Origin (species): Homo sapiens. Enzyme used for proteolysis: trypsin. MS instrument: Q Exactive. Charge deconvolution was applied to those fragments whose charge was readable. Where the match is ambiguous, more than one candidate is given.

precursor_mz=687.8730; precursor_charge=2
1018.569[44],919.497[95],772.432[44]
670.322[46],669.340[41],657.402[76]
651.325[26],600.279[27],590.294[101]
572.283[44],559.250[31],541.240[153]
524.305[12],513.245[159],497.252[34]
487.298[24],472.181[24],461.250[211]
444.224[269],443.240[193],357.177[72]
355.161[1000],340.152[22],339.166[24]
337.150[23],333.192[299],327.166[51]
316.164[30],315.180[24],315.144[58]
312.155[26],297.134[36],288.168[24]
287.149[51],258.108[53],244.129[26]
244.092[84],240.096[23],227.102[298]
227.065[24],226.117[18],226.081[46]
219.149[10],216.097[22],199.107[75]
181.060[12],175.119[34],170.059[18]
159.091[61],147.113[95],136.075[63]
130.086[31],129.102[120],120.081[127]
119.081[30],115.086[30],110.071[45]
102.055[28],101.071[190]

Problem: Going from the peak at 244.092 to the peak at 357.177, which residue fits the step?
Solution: Spacing 113.085 -> leucine or isoleucine (L/I), residue mass 113.084.

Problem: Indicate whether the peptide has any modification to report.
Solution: No, none to report.

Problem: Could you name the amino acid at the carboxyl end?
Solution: Arginine (R).

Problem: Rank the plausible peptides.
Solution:
#1 QDIVFDGIAQIR, 0.99

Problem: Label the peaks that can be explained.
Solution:
ion	m/z
a1	101.07
F immonium	120.08
y8	919.50
b2	244.09
y6	657.40
b3	357.18
b2-H2O	226.08
y9	1018.57
y7	772.43
y1	175.12
b3-H2O	339.17
b2-NH3	227.07
y4	487.30
a2	216.10
b3-NH3	340.15

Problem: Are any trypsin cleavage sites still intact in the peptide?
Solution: The peptide contains none.

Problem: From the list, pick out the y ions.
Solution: y1, y4, y6, y7, y8 and y9.